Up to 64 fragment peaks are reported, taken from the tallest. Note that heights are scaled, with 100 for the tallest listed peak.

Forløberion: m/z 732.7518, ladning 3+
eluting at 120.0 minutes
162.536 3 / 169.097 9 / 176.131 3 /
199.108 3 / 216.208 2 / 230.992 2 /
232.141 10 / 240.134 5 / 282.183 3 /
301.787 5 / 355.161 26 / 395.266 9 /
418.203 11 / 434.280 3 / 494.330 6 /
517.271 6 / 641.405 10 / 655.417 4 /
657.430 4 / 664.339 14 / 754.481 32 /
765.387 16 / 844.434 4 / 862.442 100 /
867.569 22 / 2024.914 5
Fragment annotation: 169.097 int PA, 199.108 int PT, 232.141 y2, 240.134 int PAA, 355.161 int PAAD, 395.266 b4, 418.203 y4, 494.330 int PIALV, 517.271 y5, 641.405 int PIALVF, 664.339 y6, 754.481 b7, 765.387 y7, 844.434 y8-H2O, 862.442 y8, 867.569 b8
Sequences that fit:
* LPIALVFLPAADIPTFVGEGR: strong, 90%
Precursor mass error: -0.8 ppm; Backbone bonds with an ion: 9 of 20; Stretches of unproven order: L1-A4, L5-F7, P9-I13, G18-E19, G20-R21

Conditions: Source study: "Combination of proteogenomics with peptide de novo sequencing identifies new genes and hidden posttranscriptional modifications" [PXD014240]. Organism(s): Sordaria macrospora. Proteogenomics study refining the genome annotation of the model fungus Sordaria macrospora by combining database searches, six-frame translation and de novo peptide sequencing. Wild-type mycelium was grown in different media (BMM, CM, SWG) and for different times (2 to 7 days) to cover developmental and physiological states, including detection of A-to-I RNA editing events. Experimental condition: strain: R19027 (wild type); genotype: wild type; genome: PRJNA391581; material: mycelium; time: 7 days; medium: BMM liquid medium; method: trypsin digestion, pH 8. The proteins were cleaved with trypsin.